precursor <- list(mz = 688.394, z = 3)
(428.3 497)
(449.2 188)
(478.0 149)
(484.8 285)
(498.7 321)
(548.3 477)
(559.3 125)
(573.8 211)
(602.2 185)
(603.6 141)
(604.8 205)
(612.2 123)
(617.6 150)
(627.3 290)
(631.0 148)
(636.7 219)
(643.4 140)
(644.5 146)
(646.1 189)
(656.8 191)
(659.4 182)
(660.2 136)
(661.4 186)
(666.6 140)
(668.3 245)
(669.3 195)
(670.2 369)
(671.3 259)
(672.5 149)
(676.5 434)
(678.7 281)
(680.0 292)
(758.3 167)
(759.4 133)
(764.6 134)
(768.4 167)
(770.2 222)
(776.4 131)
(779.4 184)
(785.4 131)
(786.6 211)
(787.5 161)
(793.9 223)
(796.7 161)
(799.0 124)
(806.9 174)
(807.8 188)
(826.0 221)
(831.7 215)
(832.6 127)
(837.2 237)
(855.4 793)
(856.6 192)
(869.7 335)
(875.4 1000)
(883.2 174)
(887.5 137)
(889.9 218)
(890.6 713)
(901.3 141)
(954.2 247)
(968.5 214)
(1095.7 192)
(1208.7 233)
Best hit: [+57.0215]-LLEVDNRVVLPMELPIR (prob. 0.65)
What each peak is: y6 758.3, y7 855.4, y7 2+ 428.3, y8 968.5, y8 2+ 484.8, y13 2+ 776.4, y14 2+ 826.0, y15 2+ 890.6, b7 2+ 449.2, b8 2+ 498.7, b9 1095.7, b9 2+ 548.3, b10 1208.7, b10 2+ 604.8, b11-H2O 2+ 644.5, y5 or b5 627.3, y7 isotope 856.6

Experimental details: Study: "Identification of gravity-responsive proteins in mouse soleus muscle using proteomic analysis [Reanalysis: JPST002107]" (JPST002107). Derived from Mus musculus. Sample details: strain: C57BL/6J; material: soleus muscle; treatment: hypergravity. Proteolysis was carried out with trypsin. Instrument = LTQ Orbitrap Elite. Expect fragment mass errors of up to 0.5 m/z.